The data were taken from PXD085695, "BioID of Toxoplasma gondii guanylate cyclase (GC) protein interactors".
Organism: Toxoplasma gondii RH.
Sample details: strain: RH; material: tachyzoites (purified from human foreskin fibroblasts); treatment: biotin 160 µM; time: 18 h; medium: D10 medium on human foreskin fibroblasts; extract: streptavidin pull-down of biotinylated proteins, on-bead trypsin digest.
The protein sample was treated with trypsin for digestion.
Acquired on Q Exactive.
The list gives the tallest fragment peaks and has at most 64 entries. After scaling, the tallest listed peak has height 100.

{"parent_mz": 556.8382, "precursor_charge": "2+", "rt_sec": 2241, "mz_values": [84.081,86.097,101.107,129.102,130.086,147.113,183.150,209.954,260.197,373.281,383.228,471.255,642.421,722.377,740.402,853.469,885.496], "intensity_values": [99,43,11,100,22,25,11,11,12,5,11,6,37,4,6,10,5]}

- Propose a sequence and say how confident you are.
  KVQDPATLLK
Estimated confidence: 0.99

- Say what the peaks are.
  K-NH3 immonium 84.081
L/I immonium 86.097
a1 101.107
y1-H2O 129.102
y1-NH3 130.086
y1 147.113
y2 260.197
y3 373.281
internal-PATL 383.228
b4 471.255
y6 642.421
b7-H2O 722.377
b7 740.402
b8 853.469
y8 885.496

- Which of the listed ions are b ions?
  b4, b7 and b8.

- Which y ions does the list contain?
  y1, y2, y3, y6 and y8.

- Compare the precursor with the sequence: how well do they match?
  The error is +1.6 ppm relative to the theoretical m/z of 556.8373.

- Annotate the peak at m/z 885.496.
  The signal at m/z 885.496 corresponds to y8, namely the last 8 residues (QDPATLLK), charge 1+.